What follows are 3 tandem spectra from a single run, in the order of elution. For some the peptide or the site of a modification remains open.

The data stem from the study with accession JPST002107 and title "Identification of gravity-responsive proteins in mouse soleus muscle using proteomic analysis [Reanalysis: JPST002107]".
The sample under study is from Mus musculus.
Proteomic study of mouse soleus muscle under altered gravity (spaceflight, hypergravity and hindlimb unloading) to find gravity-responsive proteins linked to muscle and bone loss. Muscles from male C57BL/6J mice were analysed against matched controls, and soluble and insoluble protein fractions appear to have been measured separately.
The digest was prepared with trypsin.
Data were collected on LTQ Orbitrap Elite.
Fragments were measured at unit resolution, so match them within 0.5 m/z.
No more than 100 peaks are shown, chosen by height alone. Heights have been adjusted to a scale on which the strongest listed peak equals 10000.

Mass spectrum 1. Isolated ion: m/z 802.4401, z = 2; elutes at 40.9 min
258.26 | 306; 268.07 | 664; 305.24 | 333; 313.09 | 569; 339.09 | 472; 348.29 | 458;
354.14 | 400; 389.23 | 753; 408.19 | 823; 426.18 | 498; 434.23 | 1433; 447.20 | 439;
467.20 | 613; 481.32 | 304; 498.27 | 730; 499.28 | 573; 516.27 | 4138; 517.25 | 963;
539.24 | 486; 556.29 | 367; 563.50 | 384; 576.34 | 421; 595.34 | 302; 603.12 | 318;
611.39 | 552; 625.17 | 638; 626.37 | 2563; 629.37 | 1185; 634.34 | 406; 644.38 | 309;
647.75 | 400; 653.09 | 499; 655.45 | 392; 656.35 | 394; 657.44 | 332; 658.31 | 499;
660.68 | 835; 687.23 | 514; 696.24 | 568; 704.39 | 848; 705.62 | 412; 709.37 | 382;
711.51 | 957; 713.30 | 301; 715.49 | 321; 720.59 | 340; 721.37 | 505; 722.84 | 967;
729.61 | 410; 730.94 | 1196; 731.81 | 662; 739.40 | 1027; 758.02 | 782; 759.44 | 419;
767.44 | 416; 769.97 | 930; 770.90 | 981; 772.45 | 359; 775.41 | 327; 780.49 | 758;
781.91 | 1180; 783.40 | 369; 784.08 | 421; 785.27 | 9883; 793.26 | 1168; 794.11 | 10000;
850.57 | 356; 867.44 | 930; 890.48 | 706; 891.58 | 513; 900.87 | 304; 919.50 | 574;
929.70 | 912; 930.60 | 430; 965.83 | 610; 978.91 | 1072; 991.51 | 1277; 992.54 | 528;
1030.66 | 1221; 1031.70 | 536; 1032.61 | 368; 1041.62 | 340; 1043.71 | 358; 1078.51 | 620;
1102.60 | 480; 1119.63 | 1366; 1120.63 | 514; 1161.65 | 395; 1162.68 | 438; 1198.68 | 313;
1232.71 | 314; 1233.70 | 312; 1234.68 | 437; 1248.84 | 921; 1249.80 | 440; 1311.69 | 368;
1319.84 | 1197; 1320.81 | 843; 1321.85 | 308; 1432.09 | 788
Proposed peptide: (+57.02)-QVASMTKPTTIIEK
Estimated probability: 0.55
Next best: other, probability 0.45
Annotated peaks: 258.26 -> y2-H2O; 389.23 -> y3; 426.18 -> b4-NH3; 516.27 -> y9++; 556.29 -> b5-H2O; 658.31 -> b6-NH3; 660.68 -> y12++; 704.39 -> y6; 929.70 -> y8; 930.60 -> y8 13C; 1030.66 -> y9; 1031.70 -> y9 13C; 1102.60 -> b10; 1161.65 -> y10; 1198.68 -> b11-NH3; 1248.84 -> y11; 1249.80 -> y11 13C; 1319.84 -> y12; 1320.81 -> y12 13C

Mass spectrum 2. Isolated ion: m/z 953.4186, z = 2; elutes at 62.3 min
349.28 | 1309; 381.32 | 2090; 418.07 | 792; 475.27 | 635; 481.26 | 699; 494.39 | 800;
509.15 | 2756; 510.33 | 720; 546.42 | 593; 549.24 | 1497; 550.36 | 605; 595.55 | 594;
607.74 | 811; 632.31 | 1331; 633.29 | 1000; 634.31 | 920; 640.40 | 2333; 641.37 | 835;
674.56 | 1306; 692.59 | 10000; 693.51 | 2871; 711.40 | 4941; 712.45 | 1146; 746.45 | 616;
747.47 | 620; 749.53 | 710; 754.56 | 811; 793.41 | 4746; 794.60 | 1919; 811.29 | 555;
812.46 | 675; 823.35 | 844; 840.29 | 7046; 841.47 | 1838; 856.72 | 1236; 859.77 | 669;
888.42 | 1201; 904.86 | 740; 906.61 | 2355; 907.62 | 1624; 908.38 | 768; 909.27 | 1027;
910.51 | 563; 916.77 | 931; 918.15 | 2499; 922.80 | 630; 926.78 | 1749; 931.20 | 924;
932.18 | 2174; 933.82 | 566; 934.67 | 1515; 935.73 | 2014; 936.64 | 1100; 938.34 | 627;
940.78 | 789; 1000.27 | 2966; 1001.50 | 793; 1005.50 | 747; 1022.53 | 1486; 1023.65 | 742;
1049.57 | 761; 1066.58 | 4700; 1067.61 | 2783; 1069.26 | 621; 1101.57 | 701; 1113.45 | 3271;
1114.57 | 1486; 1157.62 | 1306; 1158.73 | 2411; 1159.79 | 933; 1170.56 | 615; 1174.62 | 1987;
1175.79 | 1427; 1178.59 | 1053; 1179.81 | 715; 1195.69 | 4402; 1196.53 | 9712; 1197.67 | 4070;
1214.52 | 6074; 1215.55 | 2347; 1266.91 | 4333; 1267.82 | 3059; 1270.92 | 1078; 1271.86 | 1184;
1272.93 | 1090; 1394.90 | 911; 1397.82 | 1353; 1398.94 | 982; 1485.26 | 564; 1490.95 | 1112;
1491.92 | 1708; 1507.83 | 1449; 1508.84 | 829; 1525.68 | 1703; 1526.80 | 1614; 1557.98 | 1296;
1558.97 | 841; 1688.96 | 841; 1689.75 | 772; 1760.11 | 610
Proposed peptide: HN(-17.03)NC(+57.02)MAEC(+57.02)LTPTIYAK
Estimated probability: 0.40
Next best: HNN(-17.03)C(+57.02)MAEC(+57.02)LTPTIYAK, probability 0.35; other, probability 0.25
The peaks do not settle the modification site.
Annotated peaks for the leading candidate: 349.28 -> b3; 381.32 -> y3; 481.26 -> a4; 494.39 -> y4; 509.15 -> b4; 510.33 -> b4 13C; 595.55 -> y5; 640.40 -> b5; 641.37 -> b5 13C; 692.59 -> y6; 693.51 -> y6 13C; 711.40 -> b6; 712.45 -> b6 13C; 793.41 -> y7; 794.60 -> y7 13C; 812.46 -> a7; 823.35 -> b7-NH3; 840.29 -> b7; 841.47 -> b7 13C; 906.61 -> y8; 907.62 -> y8 13C; 1000.27 -> b8; 1049.57 -> y9-NH3; 1066.58 -> y9; 1067.61 -> y9 13C; 1113.45 -> b9; 1114.57 -> b9 13C; 1178.59 -> y10-NH3; 1195.69 -> y10; 1196.53 -> b10-H2O; 1197.67 -> b10-H2O 13C; 1214.52 -> b10; 1215.55 -> b10 13C; 1266.91 -> y11; 1267.82 -> y11 13C; 1397.82 -> y12; 1398.94 -> y12 13C; 1507.83 -> b13-H2O; 1508.84 -> b13-H2O 13C; 1525.68 -> b13; 1526.80 -> b13 13C; 1557.98 -> y13; 1558.97 -> y13 13C

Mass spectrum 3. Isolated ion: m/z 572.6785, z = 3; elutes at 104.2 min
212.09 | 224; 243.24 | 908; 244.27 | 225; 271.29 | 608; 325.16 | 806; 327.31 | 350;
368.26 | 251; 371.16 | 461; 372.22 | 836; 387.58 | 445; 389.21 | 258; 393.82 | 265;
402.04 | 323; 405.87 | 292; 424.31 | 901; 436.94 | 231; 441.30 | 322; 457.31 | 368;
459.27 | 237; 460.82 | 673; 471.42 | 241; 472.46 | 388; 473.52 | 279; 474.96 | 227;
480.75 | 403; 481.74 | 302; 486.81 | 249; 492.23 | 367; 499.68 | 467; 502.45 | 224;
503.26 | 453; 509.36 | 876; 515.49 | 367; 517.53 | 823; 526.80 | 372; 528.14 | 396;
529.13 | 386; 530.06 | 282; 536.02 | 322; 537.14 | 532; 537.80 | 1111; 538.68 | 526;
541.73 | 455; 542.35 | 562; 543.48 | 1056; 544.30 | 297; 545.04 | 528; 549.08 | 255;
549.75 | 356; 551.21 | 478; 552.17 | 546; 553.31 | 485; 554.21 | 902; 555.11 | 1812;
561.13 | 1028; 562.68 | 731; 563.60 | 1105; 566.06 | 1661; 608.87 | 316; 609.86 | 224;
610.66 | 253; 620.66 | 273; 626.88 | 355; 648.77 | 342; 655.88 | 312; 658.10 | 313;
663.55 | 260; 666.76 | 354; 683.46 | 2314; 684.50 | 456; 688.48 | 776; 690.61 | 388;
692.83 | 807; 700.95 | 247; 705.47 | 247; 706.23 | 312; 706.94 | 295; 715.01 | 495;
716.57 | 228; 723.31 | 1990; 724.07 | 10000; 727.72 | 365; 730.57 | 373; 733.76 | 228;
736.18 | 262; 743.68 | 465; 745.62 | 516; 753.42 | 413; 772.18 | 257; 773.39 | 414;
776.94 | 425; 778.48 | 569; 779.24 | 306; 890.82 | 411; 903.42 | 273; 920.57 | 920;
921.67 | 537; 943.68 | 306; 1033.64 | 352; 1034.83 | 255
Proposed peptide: (+57.02)-NVNIFKFIIPNIVK
Estimated probability: 0.70
Next best: other, probability 0.30
Annotated peaks: 243.24 -> a2; 271.29 -> b2; 517.53 -> b8++; 683.46 -> y6; 684.50 -> y6 13C; 723.31 -> y12++; 920.57 -> b7; 921.67 -> b7 13C; 943.68 -> y8; 1033.64 -> b8; 1034.83 -> b8 13C